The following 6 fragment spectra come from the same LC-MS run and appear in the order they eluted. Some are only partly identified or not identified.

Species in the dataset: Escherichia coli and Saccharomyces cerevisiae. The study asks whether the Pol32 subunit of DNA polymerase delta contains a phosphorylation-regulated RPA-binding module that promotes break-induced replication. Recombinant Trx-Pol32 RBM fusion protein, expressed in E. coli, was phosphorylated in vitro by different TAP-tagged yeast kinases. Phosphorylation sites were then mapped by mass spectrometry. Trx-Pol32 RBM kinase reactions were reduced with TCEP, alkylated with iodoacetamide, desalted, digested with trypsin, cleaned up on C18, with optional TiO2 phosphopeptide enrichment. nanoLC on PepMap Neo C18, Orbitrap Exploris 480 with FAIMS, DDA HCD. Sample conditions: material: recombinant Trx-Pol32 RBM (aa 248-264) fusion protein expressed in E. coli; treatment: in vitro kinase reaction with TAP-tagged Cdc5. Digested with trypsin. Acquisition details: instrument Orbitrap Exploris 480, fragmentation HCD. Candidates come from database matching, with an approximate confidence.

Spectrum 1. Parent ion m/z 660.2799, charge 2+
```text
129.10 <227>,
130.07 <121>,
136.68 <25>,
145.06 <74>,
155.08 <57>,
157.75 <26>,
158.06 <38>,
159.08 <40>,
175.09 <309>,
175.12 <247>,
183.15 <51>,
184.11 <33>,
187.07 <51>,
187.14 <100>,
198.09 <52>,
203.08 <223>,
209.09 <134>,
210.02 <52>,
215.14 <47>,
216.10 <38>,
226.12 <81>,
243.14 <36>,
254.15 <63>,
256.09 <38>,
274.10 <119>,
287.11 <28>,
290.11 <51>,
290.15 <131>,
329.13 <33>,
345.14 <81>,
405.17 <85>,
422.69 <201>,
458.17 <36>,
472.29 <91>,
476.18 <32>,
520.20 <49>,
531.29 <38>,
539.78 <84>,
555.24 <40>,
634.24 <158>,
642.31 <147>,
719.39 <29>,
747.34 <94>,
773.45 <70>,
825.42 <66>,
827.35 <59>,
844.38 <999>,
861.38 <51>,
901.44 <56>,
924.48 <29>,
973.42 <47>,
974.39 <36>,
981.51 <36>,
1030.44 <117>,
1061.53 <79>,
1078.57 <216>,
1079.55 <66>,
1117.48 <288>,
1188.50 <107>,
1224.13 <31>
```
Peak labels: 175.12 [y1 +R]; 290.15 [y2 +D]; 405.17 [y3 +D]; 520.20 [y4 +D]; 634.24 [y5 +N]; 747.34 [y6 +L]; 844.38 [y7 +P]; 422.69 [y7++]; 973.42 [y8 +E]; 1030.44 [y9 +G]; 1117.48 [y10 +S]; 1188.50 [y11 +A]; 203.08 [b2 +MA]; 476.18 [b5 +SGE]; 827.35 [y7-NH3]; 329.13 [b4-H2O]; 458.17 [b5-H2O]; 175.09 [a2]; 145.06 [SG internal]; 159.08 [AS internal]; 187.07 [GE internal]; 198.09 [ASG-H2O internal]; 216.10 [ASG internal]; 256.09 [SGE-H2O internal]; 274.10 [SGE internal]; 345.14 [ASGE internal]; 555.24 [PLNDD internal]
Call: MASGEPLNDDDR
ID confidence: 0.99
Other possibilities: n/a

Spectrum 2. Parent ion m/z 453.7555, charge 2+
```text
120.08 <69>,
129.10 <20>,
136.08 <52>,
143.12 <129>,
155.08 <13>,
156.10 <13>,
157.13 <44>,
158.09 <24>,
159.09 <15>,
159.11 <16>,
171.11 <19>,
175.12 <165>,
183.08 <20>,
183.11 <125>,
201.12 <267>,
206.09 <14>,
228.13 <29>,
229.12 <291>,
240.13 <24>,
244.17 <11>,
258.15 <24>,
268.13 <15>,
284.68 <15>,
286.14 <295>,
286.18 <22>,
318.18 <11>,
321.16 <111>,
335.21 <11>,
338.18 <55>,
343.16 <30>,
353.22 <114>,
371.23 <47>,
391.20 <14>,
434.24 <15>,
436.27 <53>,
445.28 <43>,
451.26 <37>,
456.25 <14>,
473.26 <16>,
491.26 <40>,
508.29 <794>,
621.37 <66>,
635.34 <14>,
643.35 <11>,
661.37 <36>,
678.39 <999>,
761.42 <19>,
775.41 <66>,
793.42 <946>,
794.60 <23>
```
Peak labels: 175.12 [y1 +R]; 338.18 [y2 +Y]; 451.26 [y3 +L]; 508.29 [y4 +G]; 621.37 [y5 +I]; 678.39 [y6 +G]; 793.42 [y7 +D]; 229.12 [b2 +ID]; 286.14 [b3 +G]; 456.25 [b5 +IG]; 158.09 [y1-NH3]; 321.16 [y2-NH3]; 434.24 [y3-NH3]; 491.26 [y4-NH3]; 661.37 [y6-NH3]; 775.41 [y7-H2O]; 268.13 [b3-H2O]; 201.12 [a2]; 258.15 [a3]; 143.12 [GI-CO internal]; 171.11 [GI internal]; 228.13 [GIG internal]; 343.16 [DGIG internal]; 136.08 [Y immonium]
Call: IDGIGLYR
ID confidence: 0.99
Other possibilities: n/a

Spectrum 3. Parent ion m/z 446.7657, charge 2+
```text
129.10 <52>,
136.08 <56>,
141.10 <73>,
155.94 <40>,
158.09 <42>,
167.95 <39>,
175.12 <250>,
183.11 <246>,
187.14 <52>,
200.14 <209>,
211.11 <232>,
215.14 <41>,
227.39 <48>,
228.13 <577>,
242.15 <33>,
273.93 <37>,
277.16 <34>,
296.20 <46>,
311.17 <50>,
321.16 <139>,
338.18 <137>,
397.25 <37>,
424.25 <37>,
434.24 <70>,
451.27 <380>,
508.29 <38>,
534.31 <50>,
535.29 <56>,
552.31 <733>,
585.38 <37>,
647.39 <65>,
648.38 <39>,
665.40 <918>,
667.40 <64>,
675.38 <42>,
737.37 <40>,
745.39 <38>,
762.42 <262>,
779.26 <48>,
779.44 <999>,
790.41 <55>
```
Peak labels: 175.12 [y1 +R]; 338.18 [y2 +Y]; 451.27 [y3 +L]; 552.31 [y4 +T]; 665.40 [y5 +L]; 779.44 [y6 +N]; 228.13 [b2 +IN]; 158.09 [y1-NH3]; 321.16 [y2-NH3]; 434.24 [y3-NH3]; 534.31 [y4-H2O]; 535.29 [y4-NH3]; 647.39 [y5-H2O]; 648.38 [y5-NH3]; 762.42 [y6-NH3]; 211.11 [b2-NH3]; 424.25 [b4-H2O]; 200.14 [a2]; 187.14 [LT-CO internal]; 215.14 [LT internal]; 277.16 [LY internal]; 136.08 [Y immonium]
Call: INLTLYR
ID confidence: 0.99
Other possibilities: n/a

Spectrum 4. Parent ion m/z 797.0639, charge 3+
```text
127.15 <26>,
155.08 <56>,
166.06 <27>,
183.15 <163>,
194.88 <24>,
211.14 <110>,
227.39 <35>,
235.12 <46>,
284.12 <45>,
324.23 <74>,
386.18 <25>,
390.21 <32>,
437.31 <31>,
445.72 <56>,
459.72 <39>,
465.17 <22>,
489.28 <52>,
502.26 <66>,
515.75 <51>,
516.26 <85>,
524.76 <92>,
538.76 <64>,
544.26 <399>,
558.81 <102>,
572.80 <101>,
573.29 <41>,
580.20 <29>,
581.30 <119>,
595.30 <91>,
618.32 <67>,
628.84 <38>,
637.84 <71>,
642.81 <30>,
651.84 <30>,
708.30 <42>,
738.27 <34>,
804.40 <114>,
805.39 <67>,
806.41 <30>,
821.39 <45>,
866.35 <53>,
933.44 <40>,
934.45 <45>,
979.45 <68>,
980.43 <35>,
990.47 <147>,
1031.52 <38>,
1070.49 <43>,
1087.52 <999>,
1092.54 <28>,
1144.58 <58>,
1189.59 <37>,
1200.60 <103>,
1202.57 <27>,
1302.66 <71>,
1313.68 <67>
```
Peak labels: 390.21 [y3 +NTR]; 489.28 [y4 +V]; 618.32 [y5 +E]; 804.40 [y6 +W]; 933.44 [y7 +E]; 990.47 [y8 +G]; 1087.52 [y9 +P]; 544.26 [y9++]; 1200.60 [y10 +L]; 1313.68 [y11 +L]; 738.27 [b7]; 866.35 [b8 +K]; 538.76 [b10++ +PI]; 1189.59 [b11 +L]; 595.30 [b11++]; 1302.66 [b12 +L]; 651.84 [b12++]; 1070.49 [y9-NH3]; 155.08 [PG internal]; 183.15 [PI-CO internal]; 211.14 [PI internal]; 235.12 [PH internal]; 284.12 [PGE internal]; 324.23 [PIL internal]; 437.31 [PILL internal]; 580.20 [PHDDD internal]; 708.30 [PHDDDK internal]; 934.45 [y7 iso1]
Call: ASPHDDDKPILLPGEWEVNTR
ID confidence: 0.99
Other possibilities: n/a

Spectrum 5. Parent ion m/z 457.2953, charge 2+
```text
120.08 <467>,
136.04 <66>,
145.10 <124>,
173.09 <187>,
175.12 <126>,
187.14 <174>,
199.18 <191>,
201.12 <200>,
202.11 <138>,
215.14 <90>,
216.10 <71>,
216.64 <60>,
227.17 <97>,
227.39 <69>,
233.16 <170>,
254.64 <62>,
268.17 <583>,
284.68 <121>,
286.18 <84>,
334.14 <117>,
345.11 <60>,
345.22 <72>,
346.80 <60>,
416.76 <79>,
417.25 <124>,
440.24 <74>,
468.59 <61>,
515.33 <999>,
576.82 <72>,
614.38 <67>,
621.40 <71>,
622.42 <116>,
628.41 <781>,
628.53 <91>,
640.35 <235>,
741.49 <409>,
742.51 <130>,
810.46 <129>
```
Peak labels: 175.12 [y1 +R]; 345.22 [y3 +GL]; 515.33 [y5 +GL]; 628.41 [y6 +L]; 741.49 [y7 +L]; 173.09 [b2 +AT]; 286.18 [b3 +L]; 268.17 [b3-H2O]; 145.10 [a2]; 187.14 [TL-CO internal]; 199.18 [LL-CO internal]; 215.14 [TL internal]; 227.17 [LL internal]
Call: ATLLGLGLR
ID confidence: 0.50
Other possibilities: ATLIGLGIR (0.50)
Leucine and isoleucine cannot be told apart here.

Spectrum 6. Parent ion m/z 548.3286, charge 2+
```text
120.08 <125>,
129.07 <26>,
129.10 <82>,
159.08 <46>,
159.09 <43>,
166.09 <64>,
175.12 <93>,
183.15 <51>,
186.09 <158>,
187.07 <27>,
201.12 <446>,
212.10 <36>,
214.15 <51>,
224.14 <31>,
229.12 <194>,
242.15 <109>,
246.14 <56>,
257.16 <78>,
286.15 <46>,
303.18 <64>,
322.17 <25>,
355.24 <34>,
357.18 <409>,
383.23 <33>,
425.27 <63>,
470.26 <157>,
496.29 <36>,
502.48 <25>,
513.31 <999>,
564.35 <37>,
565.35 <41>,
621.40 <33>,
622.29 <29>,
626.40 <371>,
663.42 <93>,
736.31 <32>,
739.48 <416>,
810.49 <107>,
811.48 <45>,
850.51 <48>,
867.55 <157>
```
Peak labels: 175.12 [y1 +R]; 303.18 [y3 +AG]; 513.31 [y5 +PI]; 257.16 [y5++]; 626.40 [y6 +L]; 739.48 [y7 +L]; 867.55 [y8 +Q]; 229.12 [b2 +DL]; 357.18 [b3 +Q]; 470.26 [b4 +L]; 286.15 [y3-NH3]; 496.29 [y5-NH3]; 850.51 [y8-NH3]; 201.12 [a2]; 129.07 [AG internal]; 214.15 [LQ-CO internal]; 242.15 [LQ internal]
Call: DLQLLPIAGR
ID confidence: 0.99
Other possibilities: n/a